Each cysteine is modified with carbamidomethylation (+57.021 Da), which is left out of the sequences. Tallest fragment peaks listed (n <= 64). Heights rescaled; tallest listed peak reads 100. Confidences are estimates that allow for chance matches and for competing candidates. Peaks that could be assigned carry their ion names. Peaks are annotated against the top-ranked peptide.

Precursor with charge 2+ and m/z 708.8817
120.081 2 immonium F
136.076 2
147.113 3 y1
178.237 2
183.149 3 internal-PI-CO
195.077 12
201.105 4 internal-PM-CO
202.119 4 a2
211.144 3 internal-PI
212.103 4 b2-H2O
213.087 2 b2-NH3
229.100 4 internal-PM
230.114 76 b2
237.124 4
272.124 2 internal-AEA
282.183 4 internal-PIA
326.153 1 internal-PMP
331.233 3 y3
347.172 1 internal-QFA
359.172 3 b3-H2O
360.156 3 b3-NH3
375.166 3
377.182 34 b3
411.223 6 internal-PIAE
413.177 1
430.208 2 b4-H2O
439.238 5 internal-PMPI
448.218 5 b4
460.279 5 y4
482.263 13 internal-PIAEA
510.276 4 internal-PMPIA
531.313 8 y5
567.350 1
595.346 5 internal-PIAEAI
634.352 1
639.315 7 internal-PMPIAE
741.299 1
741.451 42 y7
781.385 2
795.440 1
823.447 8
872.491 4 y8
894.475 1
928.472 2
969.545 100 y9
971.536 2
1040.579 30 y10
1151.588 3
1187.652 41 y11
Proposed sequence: TQFAPMPIAEAIK (0.99)
Precursor error: +0.4 ppm | Intensity explained: 90% | Bond coverage: 9 of 12 | Order taken from the database: T1-Q2, P7-I8, A11-I12

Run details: Species listed for the study: Spodoptera frugiperda and Trichoplusia ni. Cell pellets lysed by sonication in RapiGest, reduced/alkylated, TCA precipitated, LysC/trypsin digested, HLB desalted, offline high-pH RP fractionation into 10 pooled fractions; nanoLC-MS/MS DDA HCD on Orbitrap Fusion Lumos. Experimental condition: strain: High Five; material: cells; extract: tryptic peptides, high pH reversed-phase prefractionated; method: MaxQuant Andromeda peak list, HCD FTMS. Enzymatic digestion was performed using trypsin. Charge deconvolution was applied to those fragments whose charge was readable.